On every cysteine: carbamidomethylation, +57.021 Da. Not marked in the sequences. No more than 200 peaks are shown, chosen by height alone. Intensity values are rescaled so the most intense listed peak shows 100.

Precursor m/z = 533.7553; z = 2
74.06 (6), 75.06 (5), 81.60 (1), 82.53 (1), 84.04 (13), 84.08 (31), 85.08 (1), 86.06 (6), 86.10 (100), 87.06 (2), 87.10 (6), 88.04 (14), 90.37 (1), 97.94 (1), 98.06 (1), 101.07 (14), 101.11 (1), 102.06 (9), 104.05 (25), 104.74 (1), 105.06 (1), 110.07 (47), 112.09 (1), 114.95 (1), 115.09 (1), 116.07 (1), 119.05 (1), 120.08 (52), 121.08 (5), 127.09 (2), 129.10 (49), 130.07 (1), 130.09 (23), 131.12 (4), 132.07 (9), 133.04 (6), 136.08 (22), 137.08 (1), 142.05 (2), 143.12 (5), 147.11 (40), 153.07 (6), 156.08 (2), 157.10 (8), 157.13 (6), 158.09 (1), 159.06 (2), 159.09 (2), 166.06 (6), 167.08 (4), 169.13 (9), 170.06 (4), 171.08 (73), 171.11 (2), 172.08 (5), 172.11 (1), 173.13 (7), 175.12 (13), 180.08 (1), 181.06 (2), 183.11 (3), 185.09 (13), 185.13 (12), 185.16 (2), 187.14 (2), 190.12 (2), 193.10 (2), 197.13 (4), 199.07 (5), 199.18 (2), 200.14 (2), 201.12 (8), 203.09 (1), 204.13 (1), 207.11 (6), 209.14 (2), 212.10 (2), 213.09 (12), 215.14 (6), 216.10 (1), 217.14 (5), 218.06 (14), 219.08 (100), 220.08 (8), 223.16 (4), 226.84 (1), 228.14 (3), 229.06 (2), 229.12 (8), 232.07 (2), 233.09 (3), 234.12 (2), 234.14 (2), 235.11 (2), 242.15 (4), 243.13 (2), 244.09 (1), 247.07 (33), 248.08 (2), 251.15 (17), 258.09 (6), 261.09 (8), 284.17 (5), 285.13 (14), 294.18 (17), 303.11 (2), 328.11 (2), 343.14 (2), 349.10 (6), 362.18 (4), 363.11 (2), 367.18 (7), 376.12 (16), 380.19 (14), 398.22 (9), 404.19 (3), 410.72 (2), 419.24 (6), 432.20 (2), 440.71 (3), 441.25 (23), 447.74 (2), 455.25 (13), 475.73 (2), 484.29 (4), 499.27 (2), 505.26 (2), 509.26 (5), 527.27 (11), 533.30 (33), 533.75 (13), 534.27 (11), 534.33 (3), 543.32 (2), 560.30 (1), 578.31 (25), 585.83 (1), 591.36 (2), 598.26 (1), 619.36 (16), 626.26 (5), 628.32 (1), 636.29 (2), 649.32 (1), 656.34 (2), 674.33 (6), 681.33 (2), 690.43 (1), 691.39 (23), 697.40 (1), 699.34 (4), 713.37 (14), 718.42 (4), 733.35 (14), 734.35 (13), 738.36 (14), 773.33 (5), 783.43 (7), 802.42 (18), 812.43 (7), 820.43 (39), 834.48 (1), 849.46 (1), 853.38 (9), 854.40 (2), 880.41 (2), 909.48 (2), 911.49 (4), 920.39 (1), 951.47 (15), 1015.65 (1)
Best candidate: DMELHFFK
Chance of being right: 0.99
Not ruled out: none close
Mods: none
Chemical formula: C50H71N11O13S
Mass error: +0.7 ppm
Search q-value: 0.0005
Protein: Spectrin beta chain (NEMVEDRAFT_v1g165235, A7S1C0)
Residues: 2190-2197
Precursor neutral mass: 1065.496 Da
Peak identities:
  84.04 E-H2O immonium
  84.08 K-NH3 immonium
  85.08 K-NH3 immonium+i
  86.10 L/I immonium
  87.10 L/I immonium+i
  88.04 a1
  101.11 K immonium
  102.06 E immonium
  104.05 M immonium
  105.06 M immonium+i
  110.07 H immonium
  120.08 F immonium
  121.08 F immonium+i
  129.10 y1-H2O
  130.09 y1-NH3
  147.11 y1
  215.14 int EL-CO
  219.08 a2
  220.08 a2+i
  223.16 int LH-CO
  229.06 b2-H2O
  233.09 int ME-CO
  243.13 int EL
  247.07 b2
  248.08 b2+i
  251.15 int LH
  261.09 int ME
  285.13 int HF
  294.18 y2
  362.18 int ELH-H2O
  376.12 b3
  380.19 int ELH
  398.22 int LHF
  410.72 y6^2
  432.20 int HFF
  441.25 y3
  533.75 precursor^2
  560.30 y4-H2O
  578.31 y4
  598.26 a5
  626.26 b5
  691.39 y5
  773.33 b6
  802.42 y6-H2O
  820.43 y6
  920.39 b7
  951.47 y7

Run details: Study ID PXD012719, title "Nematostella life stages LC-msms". The sample was taken from Nematostella vectensis. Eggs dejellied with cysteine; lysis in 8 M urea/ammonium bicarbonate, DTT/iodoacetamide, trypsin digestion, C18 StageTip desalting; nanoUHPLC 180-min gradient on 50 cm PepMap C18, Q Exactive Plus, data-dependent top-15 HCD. The enzyme used for digestion was trypsin. Processing: isotope clusters collapsed and converted to charge 1; other peaks left as measured.